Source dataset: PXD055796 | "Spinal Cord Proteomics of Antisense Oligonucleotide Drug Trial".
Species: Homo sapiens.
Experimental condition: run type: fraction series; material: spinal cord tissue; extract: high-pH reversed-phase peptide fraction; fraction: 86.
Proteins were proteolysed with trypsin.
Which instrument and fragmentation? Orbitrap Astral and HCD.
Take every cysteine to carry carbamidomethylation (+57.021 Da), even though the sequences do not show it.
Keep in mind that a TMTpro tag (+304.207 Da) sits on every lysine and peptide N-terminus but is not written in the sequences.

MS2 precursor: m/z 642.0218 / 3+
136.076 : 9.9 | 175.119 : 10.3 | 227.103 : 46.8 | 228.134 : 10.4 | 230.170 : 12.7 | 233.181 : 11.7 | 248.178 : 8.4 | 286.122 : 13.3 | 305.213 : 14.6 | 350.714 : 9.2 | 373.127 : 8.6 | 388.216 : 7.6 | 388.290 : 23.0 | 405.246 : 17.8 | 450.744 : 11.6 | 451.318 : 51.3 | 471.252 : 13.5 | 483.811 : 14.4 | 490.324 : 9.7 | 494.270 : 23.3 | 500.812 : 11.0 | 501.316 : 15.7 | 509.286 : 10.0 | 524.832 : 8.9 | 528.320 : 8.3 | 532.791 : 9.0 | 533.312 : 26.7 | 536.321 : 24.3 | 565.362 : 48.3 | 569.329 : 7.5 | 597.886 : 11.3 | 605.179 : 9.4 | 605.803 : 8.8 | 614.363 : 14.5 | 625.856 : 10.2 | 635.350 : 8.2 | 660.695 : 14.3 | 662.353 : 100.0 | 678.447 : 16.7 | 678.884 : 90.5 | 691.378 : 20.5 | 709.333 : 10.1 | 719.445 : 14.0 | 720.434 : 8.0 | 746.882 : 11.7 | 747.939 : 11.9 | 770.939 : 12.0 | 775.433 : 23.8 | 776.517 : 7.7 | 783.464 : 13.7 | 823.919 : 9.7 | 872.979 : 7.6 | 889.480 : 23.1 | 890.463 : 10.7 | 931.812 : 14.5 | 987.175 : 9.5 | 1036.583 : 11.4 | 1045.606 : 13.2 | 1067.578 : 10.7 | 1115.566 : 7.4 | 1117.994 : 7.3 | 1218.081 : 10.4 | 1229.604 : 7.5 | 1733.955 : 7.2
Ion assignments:
305.213  whole tag
405.246  y4++
451.318  y1
509.286  y6-H2O++
533.312  b2
565.362  y2
662.353  b3
678.447  y3
775.433  b4
889.480  b5
1115.566  b7
1229.604  b8-NH3
Best candidate: PMEINPEMLNK (99%)
Modified residues: only the fixed ones
Formula: C72[13C]14H144N16[15N]4O24S2
Monoisotopic mass: 1923.0455 Da
Backbone bonds with an ion: 8 of 10
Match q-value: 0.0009
From protein: Ubiquitin carboxyl-terminal hydrolase isozyme L1 (UCHL1, P09936)
Protein positions: 5-15
Observed mass: 1923.044 Da